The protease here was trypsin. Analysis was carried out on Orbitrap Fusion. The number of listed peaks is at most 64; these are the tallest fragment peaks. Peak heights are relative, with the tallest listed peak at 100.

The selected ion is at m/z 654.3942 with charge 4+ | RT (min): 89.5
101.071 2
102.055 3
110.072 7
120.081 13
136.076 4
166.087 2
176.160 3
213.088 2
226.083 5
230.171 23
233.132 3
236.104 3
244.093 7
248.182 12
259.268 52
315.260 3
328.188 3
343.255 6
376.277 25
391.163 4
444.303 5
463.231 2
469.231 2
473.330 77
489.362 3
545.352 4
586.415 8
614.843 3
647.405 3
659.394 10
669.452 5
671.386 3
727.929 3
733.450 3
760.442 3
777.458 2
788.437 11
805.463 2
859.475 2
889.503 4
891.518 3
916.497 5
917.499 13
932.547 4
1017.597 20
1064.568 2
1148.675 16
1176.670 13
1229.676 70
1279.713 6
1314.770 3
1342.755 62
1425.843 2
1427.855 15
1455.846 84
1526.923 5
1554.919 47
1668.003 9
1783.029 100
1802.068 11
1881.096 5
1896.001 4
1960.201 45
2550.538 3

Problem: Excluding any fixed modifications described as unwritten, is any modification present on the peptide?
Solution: Yes, this peptide carries a TMT 6/10/11-plex tag on the N-terminus, a TMT 6/10/11-plex tag on K5, oxidation on M14 and a TMT 6/10/11-plex tag on K17.

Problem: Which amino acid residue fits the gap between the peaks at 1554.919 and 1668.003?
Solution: Subtraction gives 113.084, which matches the residue mass of leucine or isoleucine (L/I) (113.084).

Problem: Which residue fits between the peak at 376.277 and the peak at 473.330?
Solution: That is a gap of 97.053, so it matches proline (P) (residue mass 97.053).

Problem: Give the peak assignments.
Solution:
m/z 102.055: immonium E
m/z 213.088: int PD
m/z 230.171: whole tag
m/z 328.188: int VLD
m/z 376.277: y1
m/z 473.330: y2
m/z 586.415: y3
m/z 669.452: y4-CH4SO
m/z 733.450: y4
m/z 932.547: b13-H2O²⁺
m/z 1017.597: b5
m/z 1148.675: y16-H2O²⁺
m/z 1229.676: b7
m/z 1314.770: a8
m/z 1342.755: b8
m/z 1427.855: a9
m/z 1455.846: b9
m/z 1526.923: a10
m/z 1554.919: b10
m/z 1668.003: b11
m/z 1783.029: b12

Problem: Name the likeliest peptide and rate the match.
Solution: (+229.16)-AETEK(+229.16)PDLIVLDVM(+15.99)LPK(+229.16)
Est. probability: 90%
Lower-ranked matches: none

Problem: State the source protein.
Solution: Alkaline phosphatase synthesis transcriptional regulatory protein PhoP (phoP, P13792), residues 42 to 58.

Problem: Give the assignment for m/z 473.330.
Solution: m/z 473.330 is assigned as y2, that is, the last 2 residues (PK), charge 1+.